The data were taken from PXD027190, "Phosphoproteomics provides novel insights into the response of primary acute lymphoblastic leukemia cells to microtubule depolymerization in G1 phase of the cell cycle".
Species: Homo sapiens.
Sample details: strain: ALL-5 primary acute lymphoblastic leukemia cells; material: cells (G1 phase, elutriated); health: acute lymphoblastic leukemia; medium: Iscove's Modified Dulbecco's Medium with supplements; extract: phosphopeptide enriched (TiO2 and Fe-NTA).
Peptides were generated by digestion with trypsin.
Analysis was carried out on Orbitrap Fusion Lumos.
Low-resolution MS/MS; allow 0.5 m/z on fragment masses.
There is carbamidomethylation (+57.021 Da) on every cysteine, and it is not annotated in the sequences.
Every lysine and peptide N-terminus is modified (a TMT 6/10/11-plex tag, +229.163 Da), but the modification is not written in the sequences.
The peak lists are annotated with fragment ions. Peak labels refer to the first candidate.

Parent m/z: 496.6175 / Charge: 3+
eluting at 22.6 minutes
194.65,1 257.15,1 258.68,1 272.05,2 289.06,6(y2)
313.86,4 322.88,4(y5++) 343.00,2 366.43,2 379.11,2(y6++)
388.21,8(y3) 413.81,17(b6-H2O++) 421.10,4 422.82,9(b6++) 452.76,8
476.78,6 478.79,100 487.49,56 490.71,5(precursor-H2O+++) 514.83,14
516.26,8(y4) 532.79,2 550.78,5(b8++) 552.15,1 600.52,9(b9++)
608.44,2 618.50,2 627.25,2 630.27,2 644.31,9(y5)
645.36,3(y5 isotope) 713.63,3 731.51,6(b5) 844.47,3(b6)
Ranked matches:
1) LSAETLQQVNR, probability 99%
Chemical formula: C60[13C]4H111N18[15N]O21
Bond coverage: 5 of 10
Protein's organism: Homo sapiens
Observed mass: 1486.831 Da